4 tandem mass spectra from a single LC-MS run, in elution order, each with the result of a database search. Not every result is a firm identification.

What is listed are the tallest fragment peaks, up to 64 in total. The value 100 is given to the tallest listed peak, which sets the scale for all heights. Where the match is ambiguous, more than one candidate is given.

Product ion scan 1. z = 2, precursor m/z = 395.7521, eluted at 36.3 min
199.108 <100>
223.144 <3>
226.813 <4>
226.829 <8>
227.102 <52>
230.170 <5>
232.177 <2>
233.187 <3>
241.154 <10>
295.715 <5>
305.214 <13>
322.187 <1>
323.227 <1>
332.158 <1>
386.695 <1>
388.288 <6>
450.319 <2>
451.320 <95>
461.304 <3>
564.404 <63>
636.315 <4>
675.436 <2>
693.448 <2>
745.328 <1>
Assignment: unassigned
Observed mass: 789.490 Da

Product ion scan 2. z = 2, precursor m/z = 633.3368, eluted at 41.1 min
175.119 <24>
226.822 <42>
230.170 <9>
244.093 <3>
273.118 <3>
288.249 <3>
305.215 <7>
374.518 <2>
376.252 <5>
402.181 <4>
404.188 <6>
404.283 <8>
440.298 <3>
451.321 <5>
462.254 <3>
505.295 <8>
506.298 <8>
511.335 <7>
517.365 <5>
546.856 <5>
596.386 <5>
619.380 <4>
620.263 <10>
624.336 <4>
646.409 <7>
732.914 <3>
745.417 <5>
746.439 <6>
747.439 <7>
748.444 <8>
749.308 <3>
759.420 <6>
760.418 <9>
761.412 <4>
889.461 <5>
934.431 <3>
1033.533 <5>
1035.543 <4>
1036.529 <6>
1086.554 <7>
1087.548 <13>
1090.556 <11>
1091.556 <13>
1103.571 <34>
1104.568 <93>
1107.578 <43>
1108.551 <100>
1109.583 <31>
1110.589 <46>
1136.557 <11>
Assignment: [+304.2071]-VLESENDR (confidence 65%)
Observed mass: 1264.659 Da
Fragment matches: y1 = 175.119; y3 = 404.188; y5 = 620.263; y6 = 749.308; b1 = 404.283; b2 = 517.365; b3 = 646.409; b7 = 1091.556; y2-NH3 = 273.118; precursor-H2O²⁺ = 624.336; tag ion = 305.215

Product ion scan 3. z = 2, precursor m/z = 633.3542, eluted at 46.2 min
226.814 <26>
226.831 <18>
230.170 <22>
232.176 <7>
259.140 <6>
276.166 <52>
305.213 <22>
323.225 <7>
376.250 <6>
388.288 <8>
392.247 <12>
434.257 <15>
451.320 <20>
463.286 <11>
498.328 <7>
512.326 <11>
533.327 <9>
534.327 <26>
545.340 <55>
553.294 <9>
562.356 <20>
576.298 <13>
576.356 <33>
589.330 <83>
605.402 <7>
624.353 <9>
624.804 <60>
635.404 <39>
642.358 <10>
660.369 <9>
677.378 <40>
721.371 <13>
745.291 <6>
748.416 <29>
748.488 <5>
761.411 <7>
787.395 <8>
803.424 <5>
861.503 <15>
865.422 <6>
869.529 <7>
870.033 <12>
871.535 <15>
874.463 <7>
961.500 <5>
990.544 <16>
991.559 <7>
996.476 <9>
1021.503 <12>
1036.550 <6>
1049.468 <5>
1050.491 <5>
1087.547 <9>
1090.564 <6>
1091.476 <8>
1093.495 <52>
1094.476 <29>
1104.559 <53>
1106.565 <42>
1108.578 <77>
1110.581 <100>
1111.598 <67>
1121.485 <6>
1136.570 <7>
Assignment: unknown
Observed mass: 1264.694 Da
Some peaks fit a peptide that may have been co-isolated: [+304.2071]-AETDGSILR/2 at m/z 633.35, with y5 = 545.340; y6 = 660.369; b4 = 721.371; y7 = 761.411; b6 = 865.422

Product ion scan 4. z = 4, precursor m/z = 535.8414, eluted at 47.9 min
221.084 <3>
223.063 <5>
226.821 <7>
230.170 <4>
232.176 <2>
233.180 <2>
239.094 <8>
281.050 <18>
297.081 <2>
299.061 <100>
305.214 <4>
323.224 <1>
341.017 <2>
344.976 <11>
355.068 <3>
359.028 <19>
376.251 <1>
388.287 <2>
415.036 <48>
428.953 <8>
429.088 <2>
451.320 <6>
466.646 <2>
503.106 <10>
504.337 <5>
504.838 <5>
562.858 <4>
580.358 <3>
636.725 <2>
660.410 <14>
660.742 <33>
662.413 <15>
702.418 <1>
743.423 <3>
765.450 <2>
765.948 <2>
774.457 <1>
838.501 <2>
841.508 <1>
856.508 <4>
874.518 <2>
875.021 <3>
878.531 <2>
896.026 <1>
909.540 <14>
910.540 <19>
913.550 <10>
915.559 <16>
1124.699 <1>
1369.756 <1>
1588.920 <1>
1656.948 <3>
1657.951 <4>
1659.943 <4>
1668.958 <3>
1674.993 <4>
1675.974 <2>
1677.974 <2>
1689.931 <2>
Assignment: [+304.2071]-K[+304.2071]K[+304.2071]DIYEK[+304.2071] (confidence 75%)
Observed mass: 2139.336 Da
Fragment matches: y1 = 451.320; y2 = 580.358; y3 = 743.423; y4 = 856.508; y6²⁺ = 702.418; b3³⁺ = 428.953; b4³⁺ = 466.646; y4-H2O = 838.501; tag ion = 305.214

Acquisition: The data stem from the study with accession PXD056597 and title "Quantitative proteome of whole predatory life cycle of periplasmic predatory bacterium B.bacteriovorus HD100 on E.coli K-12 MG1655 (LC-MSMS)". Origin (species): Bdellovibrio bacteriovorus HD100. The sample was digested using trypsin. Instrument used: Orbitrap Fusion Lumos.